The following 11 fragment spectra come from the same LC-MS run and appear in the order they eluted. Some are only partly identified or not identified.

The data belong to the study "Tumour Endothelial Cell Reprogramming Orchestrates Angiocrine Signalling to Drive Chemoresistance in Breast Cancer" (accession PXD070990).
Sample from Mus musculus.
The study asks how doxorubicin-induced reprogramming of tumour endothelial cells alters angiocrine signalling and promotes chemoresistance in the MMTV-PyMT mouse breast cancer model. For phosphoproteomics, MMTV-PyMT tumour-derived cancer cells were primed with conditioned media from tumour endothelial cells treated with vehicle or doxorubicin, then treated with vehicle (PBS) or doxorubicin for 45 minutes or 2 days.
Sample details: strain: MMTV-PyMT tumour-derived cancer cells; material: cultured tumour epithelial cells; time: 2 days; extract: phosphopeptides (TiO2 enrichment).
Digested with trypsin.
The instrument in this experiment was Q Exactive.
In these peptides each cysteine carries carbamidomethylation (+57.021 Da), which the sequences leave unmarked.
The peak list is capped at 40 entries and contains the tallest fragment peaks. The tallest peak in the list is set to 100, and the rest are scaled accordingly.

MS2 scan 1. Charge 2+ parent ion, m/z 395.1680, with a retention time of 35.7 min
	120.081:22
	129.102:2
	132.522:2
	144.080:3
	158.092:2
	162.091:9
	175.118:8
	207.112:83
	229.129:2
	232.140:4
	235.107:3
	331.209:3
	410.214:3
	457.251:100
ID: SFGS(ph)VGR (prob. 95%)
Mods: phosphorylation on S4 | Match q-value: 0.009 | Species: Mus musculus
Marked peaks:
	120.081:22 (imm F)
	129.102:2 (none)
	132.522:2 (none)
	144.080:3 (none)
	158.092:2 (y1-NH3)
	162.091:9 (none)
	175.118:8 (y1)
	207.112:83 (a2)
	229.129:2 (y5-H3PO4 2+)
	232.140:4 (y2)
	235.107:3 (b2)
	331.209:3 (y3)
	410.214:3 (none)
	457.251:100 (y5-H3PO4)

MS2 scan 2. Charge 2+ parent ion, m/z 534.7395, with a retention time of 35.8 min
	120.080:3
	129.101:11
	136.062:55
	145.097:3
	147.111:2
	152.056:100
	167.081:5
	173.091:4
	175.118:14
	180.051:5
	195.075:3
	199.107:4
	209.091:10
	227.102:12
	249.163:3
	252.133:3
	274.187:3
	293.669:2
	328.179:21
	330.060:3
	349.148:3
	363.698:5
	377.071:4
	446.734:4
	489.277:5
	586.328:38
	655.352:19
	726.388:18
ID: (ac)-TTAS(ph)PSQVR (prob. 99%)
Mods: acetylation on the N-terminus and phosphorylation on S4 | Species: Mus musculus
Marked peaks:
	120.080:3 (none)
	129.101:11 (none)
	136.062:55 (none)
	145.097:3 (none)
	147.111:2 (none)
	152.056:100 (none)
	167.081:5 (none)
	173.091:4 (none)
	175.118:14 (y1)
	180.051:5 (none)
	195.075:3 (none)
	199.107:4 (none)
	209.091:10 (none)
	227.102:12 (b2-H2O)
	249.163:3 (none)
	252.133:3 (none)
	274.187:3 (y2)
	293.669:2 (y5 2+)
	328.179:21 (y6-H3PO4 2+)
	330.060:3 (none)
	349.148:3 (none)
	363.698:5 (y7-H3PO4 2+)
	377.071:4 (none)
	446.734:4 (none)
	489.277:5 (y4)
	586.328:38 (y5)
	655.352:19 (y6-H3PO4)
	726.388:18 (y7-H3PO4)

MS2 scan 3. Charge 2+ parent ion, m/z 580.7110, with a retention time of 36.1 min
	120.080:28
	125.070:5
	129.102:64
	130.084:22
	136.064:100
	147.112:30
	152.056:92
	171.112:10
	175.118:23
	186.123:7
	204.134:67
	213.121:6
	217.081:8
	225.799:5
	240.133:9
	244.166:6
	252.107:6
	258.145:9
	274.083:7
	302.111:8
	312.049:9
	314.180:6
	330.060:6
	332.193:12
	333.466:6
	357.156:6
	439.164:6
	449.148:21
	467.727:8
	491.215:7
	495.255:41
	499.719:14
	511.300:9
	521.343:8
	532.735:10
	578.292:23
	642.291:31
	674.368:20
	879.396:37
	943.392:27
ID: M(ox)S(ph)GFM(ox)YQGK (prob. 99%)
Mods: oxidation on M1, phosphorylation on S2 and oxidation on M5 | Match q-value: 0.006 | Species: Mus musculus
Marked peaks:
	120.080:28 (imm F)
	125.070:5 (none)
	129.102:64 (y1-H2O)
	130.084:22 (y1-NH3)
	136.064:100 (none)
	147.112:30 (y1)
	152.056:92 (none)
	171.112:10 (none)
	175.118:23 (none)
	186.123:7 (y2-H2O)
	204.134:67 (y2)
	213.121:6 (none)
	217.081:8 (none)
	225.799:5 (none)
	240.133:9 (none)
	244.166:6 (none)
	252.107:6 (none)
	258.145:9 (none)
	274.083:7 (b3-H3PO4)
	302.111:8 (none)
	312.049:9 (none)
	314.180:6 (y3-H2O)
	330.060:6 (none)
	332.193:12 (y3)
	333.466:6 (none)
	357.156:6 (none)
	439.164:6 (int(M(ox)YQ))
	449.148:21 (none)
	467.727:8 (none)
	491.215:7 (none)
	495.255:41 (y4)
	499.719:14 (none)
	511.300:9 (none)
	521.343:8 (none)
	532.735:10 (none)
	578.292:23 (y5-CH4SO)
	642.291:31 (y5)
	674.368:20 (none)
	879.396:37 (none)
	943.392:27 (none)

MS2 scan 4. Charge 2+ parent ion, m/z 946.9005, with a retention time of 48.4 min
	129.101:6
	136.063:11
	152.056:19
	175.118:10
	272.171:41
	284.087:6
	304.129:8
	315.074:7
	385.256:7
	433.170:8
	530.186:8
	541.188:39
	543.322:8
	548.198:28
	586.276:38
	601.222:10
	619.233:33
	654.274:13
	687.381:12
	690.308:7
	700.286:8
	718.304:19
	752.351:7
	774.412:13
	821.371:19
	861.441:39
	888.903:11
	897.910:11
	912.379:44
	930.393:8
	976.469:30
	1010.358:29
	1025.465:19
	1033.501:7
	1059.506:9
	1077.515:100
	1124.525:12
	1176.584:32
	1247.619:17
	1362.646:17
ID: S(ph)FSEDAVTDSSGSGTLPR (prob. 85%) / SFS(ph)EDAVTDSSGSGTLPR (prob. 15%)
The peaks do not settle the modification site.
Mods: phosphorylation on S1 | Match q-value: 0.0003 | Species: Mus musculus
Marked peaks for the first candidate:
	129.101:6 (none)
	136.063:11 (none)
	152.056:19 (none)
	175.118:10 (y1)
	272.171:41 (y2)
	284.087:6 (none)
	304.129:8 (b3-H3PO4)
	315.074:7 (b2)
	385.256:7 (y3)
	433.170:8 (b4-H3PO4)
	530.186:8 (none)
	541.188:39 (none)
	543.322:8 (y5)
	548.198:28 (b5-H3PO4)
	586.276:38 (none)
	601.222:10 (none)
	619.233:33 (b6-H3PO4)
	654.274:13 (none)
	687.381:12 (y7)
	690.308:7 (none)
	700.286:8 (none)
	718.304:19 (b7-H3PO4)
	752.351:7 (none)
	774.412:13 (y8)
	821.371:19 (none)
	861.441:39 (y9)
	888.903:11 (none)
	897.910:11 (prec-H3PO4 2+)
	912.379:44 (none)
	930.393:8 (none)
	976.469:30 (y10)
	1010.358:29 (none)
	1025.465:19 (none)
	1033.501:7 (none)
	1059.506:9 (y11-H2O)
	1077.515:100 (y11)
	1124.525:12 (none)
	1176.584:32 (y12)
	1247.619:17 (y13)
	1362.646:17 (y14)

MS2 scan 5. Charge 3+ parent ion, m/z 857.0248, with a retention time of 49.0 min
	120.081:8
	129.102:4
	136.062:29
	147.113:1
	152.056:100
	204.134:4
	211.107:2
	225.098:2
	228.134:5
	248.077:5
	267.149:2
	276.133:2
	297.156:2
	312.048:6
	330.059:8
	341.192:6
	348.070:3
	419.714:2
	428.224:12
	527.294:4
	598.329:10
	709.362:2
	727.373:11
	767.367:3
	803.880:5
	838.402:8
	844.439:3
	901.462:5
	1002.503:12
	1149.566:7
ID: INS(ph)SGKES(ph)PGSSEFFQEAVSHGK (prob. 40%) / INS(ph)S(ph)GKESPGSSEFFQEAVSHGK (prob. 30%) / INSS(ph)GKES(ph)PGSSEFFQEAVSHGK (prob. 15%) / INSSGKES(ph)PGS(ph)SEFFQEAVSHGK (prob. 5%)
The peaks do not settle the modification site.
Species: Mus musculus
Marked peaks for the first candidate:
	120.081:8 (imm F)
	129.102:4 (y1-H2O)
	136.062:29 (none)
	147.113:1 (y1)
	152.056:100 (none)
	204.134:4 (y2)
	211.107:2 (b2-NH3)
	225.098:2 (none)
	228.134:5 (b2)
	248.077:5 (none)
	267.149:2 (none)
	276.133:2 (none)
	297.156:2 (b3-H3PO4)
	312.048:6 (none)
	330.059:8 (none)
	341.192:6 (y3)
	348.070:3 (none)
	419.714:2 (none)
	428.224:12 (y4)
	527.294:4 (y5)
	598.329:10 (y6)
	709.362:2 (y7-H2O)
	727.373:11 (y7)
	767.367:3 (none)
	803.880:5 (y15 2+)
	838.402:8 (y8-NH3)
	844.439:3 (none)
	901.462:5 (none)
	1002.503:12 (y9)
	1149.566:7 (y10)

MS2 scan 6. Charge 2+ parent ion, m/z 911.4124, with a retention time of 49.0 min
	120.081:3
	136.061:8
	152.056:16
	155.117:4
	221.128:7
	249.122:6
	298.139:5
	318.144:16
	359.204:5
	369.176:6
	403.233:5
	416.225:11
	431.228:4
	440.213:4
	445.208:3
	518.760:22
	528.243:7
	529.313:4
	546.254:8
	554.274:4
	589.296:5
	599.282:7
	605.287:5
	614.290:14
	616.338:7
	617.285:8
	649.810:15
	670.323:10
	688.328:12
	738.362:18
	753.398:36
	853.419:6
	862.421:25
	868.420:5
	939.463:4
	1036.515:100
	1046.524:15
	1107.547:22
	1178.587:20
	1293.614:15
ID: TFS(ph)LDAAPADHSLGPSR (prob. 99%)
Mods: phosphorylation on S3 | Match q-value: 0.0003 | Species: Mus musculus
Marked peaks:
	120.081:3 (imm F)
	136.061:8 (none)
	152.056:16 (none)
	155.117:4 (none)
	221.128:7 (a2)
	249.122:6 (b2)
	298.139:5 (none)
	318.144:16 (b3-H3PO4)
	359.204:5 (y3)
	369.176:6 (none)
	403.233:5 (none)
	416.225:11 (y4)
	431.228:4 (b4-H3PO4)
	440.213:4 (none)
	445.208:3 (none)
	518.760:22 (y10 2+)
	528.243:7 (none)
	529.313:4 (y5)
	546.254:8 (b5-H3PO4)
	554.274:4 (y11 2+)
	589.296:5 (none)
	599.282:7 (none)
	605.287:5 (none)
	614.290:14 (none)
	616.338:7 (y6)
	617.285:8 (b6-H3PO4)
	649.810:15 (none)
	670.323:10 (none)
	688.328:12 (b7-H3PO4)
	738.362:18 (y15-H3PO4 2+)
	753.398:36 (y7)
	853.419:6 (none)
	862.421:25 (prec-H3PO4 2+)
	868.420:5 (y8)
	939.463:4 (y9)
	1036.515:100 (y10)
	1046.524:15 (none)
	1107.547:22 (y11)
	1178.587:20 (y12)
	1293.614:15 (y13)

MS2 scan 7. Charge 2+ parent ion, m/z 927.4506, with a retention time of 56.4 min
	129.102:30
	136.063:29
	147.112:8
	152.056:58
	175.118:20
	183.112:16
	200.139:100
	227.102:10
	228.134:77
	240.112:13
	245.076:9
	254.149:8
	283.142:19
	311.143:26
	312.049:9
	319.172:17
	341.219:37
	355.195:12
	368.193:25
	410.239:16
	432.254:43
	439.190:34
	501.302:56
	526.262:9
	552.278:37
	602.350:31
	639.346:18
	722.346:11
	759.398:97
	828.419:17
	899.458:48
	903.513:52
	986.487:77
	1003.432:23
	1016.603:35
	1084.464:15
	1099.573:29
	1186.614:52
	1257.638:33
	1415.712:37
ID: NIISAASLSAS(ph)PTELGSR (prob. 99%)
Mods: phosphorylation on S11 | Species: Mus musculus
Marked peaks:
	129.102:30 (none)
	136.063:29 (none)
	147.112:8 (none)
	152.056:58 (none)
	175.118:20 (y1)
	183.112:16 (none)
	200.139:100 (a2)
	227.102:10 (none)
	228.134:77 (b2)
	240.112:13 (none)
	245.076:9 (none)
	254.149:8 (none)
	283.142:19 (none)
	311.143:26 (none)
	312.049:9 (none)
	319.172:17 (y3)
	341.219:37 (b3)
	355.195:12 (none)
	368.193:25 (none)
	410.239:16 (b4-H2O)
	432.254:43 (y4)
	439.190:34 (none)
	501.302:56 (none)
	526.262:9 (none)
	552.278:37 (none)
	602.350:31 (none)
	639.346:18 (b7-H2O)
	722.346:11 (none)
	759.398:97 (y7)
	828.419:17 (y8-H3PO4)
	899.458:48 (y9-H3PO4)
	903.513:52 (none)
	986.487:77 (y10-H3PO4)
	1003.432:23 (none)
	1016.603:35 (none)
	1084.464:15 (y10)
	1099.573:29 (y11-H3PO4)
	1186.614:52 (y12-H3PO4)
	1257.638:33 (y13-H3PO4)
	1415.712:37 (y15-H3PO4)

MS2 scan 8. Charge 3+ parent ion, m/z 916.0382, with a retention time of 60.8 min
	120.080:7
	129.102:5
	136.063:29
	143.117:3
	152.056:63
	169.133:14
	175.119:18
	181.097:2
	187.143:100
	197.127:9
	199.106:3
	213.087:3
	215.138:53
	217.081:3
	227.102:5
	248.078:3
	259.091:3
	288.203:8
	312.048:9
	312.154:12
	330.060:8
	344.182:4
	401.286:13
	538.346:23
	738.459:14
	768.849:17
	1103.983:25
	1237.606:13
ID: TLEPVDTEEDS(ph)DAS(ph)DEDSLHLLR (prob. 45%) / TLEPVDT(ph)EEDSDAS(ph)DEDSLHLLR (prob. 35%) / TLEPVDT(ph)EEDS(ph)DASDEDSLHLLR (prob. 5%) / other (prob. 15%)
The peaks do not settle the modification site.
Species: Mus musculus
Marked peaks for the first candidate:
	120.080:7 (none)
	129.102:5 (none)
	136.063:29 (none)
	143.117:3 (none)
	152.056:63 (none)
	169.133:14 (none)
	175.119:18 (y1)
	181.097:2 (none)
	187.143:100 (a2)
	197.127:9 (b2-H2O)
	199.106:3 (int(EP-CO))
	213.087:3 (none)
	215.138:53 (b2)
	217.081:3 (int(DT))
	227.102:5 (int(EP))
	248.078:3 (none)
	259.091:3 (int(EE))
	288.203:8 (y2)
	312.048:9 (none)
	312.154:12 (int(PVD))
	330.060:8 (none)
	344.182:4 (b3)
	401.286:13 (y3)
	538.346:23 (y4)
	738.459:14 (y6)
	768.849:17 (none)
	1103.983:25 (none)
	1237.606:13 (y11-H3PO4)

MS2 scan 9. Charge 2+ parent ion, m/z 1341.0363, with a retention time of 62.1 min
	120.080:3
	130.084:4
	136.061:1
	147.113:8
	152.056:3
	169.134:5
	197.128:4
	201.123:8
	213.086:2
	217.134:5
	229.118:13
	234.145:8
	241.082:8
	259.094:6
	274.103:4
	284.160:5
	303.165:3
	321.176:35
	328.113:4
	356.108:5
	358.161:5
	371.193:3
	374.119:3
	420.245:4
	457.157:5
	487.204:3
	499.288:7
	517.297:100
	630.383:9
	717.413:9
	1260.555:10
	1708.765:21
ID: VEEEDTGDPFGFDS(ph)DDESLPVSSK (prob. 98%)
Mods: phosphorylation on S14 | Species: Mus musculus
Marked peaks:
	120.080:3 (imm F)
	130.084:4 (y1-NH3)
	136.061:1 (none)
	147.113:8 (y1)
	152.056:3 (none)
	169.134:5 (int(PV-CO))
	197.128:4 (int(PV))
	201.123:8 (a2)
	213.086:2 (int(DP))
	217.134:5 (none)
	229.118:13 (b2)
	234.145:8 (y2)
	241.082:8 (int(EE-H2O))
	259.094:6 (int(EE))
	274.103:4 (int(DTG))
	284.160:5 (int(PVS))
	303.165:3 (y3-H2O)
	321.176:35 (y3)
	328.113:4 (none)
	356.108:5 (int(EED-H2O))
	358.161:5 (b3)
	371.193:3 (int(PVSS))
	374.119:3 (int(EED))
	420.245:4 (y4)
	457.157:5 (none)
	487.204:3 (b4)
	499.288:7 (y5-H2O)
	517.297:100 (y5)
	630.383:9 (y6)
	717.413:9 (y7)
	1260.555:10 (y12-H3PO4)
	1708.765:21 (y16-H3PO4)

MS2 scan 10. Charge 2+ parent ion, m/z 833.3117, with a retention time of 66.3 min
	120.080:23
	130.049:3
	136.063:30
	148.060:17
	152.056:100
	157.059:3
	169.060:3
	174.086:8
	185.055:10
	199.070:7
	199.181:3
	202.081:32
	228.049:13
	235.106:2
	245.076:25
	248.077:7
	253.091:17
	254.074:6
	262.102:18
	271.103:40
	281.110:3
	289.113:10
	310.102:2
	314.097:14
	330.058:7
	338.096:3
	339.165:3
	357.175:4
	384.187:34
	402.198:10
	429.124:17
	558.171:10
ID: NSSLLSFDS(ph)EDENE (prob. 55%) / NSSLLS(ph)FDSEDENE (prob. 35%)
The peaks do not settle the modification site.
Marked peaks for the first candidate:
	120.080:23 (imm F)
	130.049:3 (y1-H2O)
	136.063:30 (none)
	148.060:17 (y1)
	152.056:100 (none)
	157.059:3 (none)
	169.060:3 (none)
	174.086:8 (a2)
	185.055:10 (b2-NH3)
	199.070:7 (none)
	199.181:3 (none)
	202.081:32 (b2)
	228.049:13 (none)
	235.106:2 (int(SF))
	245.076:25 (y2-NH3)
	248.077:7 (none)
	253.091:17 (none)
	254.074:6 (none)
	262.102:18 (y2)
	271.103:40 (b3-H2O)
	281.110:3 (none)
	289.113:10 (b3)
	310.102:2 (none)
	314.097:14 (none)
	330.058:7 (none)
	338.096:3 (none)
	339.165:3 (none)
	357.175:4 (none)
	384.187:34 (b4-H2O)
	402.198:10 (b4)
	429.124:17 (none)
	558.171:10 (none)

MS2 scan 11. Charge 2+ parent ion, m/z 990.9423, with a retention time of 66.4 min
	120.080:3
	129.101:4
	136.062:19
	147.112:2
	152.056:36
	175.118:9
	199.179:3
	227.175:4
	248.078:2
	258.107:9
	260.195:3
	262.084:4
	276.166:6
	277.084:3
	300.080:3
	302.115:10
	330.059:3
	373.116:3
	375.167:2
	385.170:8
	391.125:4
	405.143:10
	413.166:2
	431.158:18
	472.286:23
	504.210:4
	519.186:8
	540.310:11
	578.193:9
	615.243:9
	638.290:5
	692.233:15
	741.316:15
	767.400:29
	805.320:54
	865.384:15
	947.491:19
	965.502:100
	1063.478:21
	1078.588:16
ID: (ac)-MQEM(ox)NLLPTPES(ph)PVTR (prob. 99%)
Mods: acetylation on the N-terminus, oxidation on M4 and phosphorylation on S12 | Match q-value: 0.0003 | Species: Mus musculus
Marked peaks:
	120.080:3 (none)
	129.101:4 (none)
	136.062:19 (none)
	147.112:2 (none)
	152.056:36 (none)
	175.118:9 (y1)
	199.179:3 (int(LL-CO))
	227.175:4 (int(LL))
	248.078:2 (none)
	258.107:9 (int(QE))
	260.195:3 (none)
	262.084:4 (int(M(ox)N))
	276.166:6 (y2)
	277.084:3 (int(EM(ox)))
	300.080:3 (none)
	302.115:10 (b2)
	330.059:3 (none)
	373.116:3 (int(EM(ox)N-H2O))
	375.167:2 (int(M(ox)NL))
	385.170:8 (none)
	391.125:4 (int(EM(ox)N))
	405.143:10 (int(QEM(ox)))
	413.166:2 (none)
	431.158:18 (b3)
	472.286:23 (y4)
	504.210:4 (int(EM(ox)NL))
	519.186:8 (int(QEM(ox)N))
	540.310:11 (none)
	578.193:9 (b4)
	615.243:9 (none)
	638.290:5 (none)
	692.233:15 (b5)
	741.316:15 (b6-CH4SO)
	767.400:29 (y7-H3PO4)
	805.320:54 (b6)
	865.384:15 (y7)
	947.491:19 (none)
	965.502:100 (y9-H3PO4)
	1063.478:21 (y9)
	1078.588:16 (y10-H3PO4)